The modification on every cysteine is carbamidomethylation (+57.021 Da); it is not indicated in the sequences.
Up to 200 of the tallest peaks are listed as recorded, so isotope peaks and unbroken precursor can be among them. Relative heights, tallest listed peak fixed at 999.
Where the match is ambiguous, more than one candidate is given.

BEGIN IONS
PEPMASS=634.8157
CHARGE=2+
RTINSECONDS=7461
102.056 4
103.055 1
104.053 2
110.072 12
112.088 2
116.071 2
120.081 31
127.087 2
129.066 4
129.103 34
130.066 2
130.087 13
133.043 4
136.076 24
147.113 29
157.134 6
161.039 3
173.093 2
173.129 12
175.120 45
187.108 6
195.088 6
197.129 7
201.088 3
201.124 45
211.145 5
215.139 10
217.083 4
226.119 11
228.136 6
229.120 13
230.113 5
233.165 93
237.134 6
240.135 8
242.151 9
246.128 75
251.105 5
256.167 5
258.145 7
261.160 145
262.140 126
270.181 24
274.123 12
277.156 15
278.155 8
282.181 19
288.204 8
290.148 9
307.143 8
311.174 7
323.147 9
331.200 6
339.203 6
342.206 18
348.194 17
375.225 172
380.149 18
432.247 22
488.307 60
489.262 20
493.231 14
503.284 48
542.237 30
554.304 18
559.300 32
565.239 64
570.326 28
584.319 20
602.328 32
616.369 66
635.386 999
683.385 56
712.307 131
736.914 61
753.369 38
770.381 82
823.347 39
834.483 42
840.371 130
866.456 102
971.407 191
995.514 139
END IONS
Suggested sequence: CIESYIAGLDK 99%
PTMs: only the fixed ones | Monoisotopic mass: 1267.6118 Da | Precursor mass error: +3.9 ppm | Share of listed intensity explained: 23% | Bond coverage: 7 of 10 | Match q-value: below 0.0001 | Protein: Uncharacterized protein (BN1205_107130, A0A0F7V628) | Residues the ladder does not order: C1-I2, E3-Y5
Assignments: 102.056 [imm(E)], 129.103 [y1-H2O], 130.087 [y1-NH3], 133.043 [a1], 136.076 [imm(Y)], 147.113 [y1], 242.151 [internal-IAG], 246.128 [a2], 262.140 [y2], 274.123 [b2], 348.194 [internal-YIA], 375.225 [y3], 380.149 [internal-ESY], 432.247 [y4], 493.231 [internal-IESY], 503.284 [y5], 616.369 [y6], 995.514 [y9]

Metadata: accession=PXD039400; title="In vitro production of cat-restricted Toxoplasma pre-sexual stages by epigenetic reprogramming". Species in the dataset: Homo sapiens and Toxoplasma gondii RH. Sample conditions: strain: RH AP2XII-1 mAID / AP2XI-2 mAID; material: infected human foreskin fibroblast cells; genotype: AP2XII-1 and AP2XI-2 conditional double knockdown (auxin-inducible degron); treatment: indole-3-acetic acid (AP2 depletion); time: 48 h; medium: DMEM with 10% fetal bovine serum. Digest: trypsin. Note that the instrument was Q Exactive HF.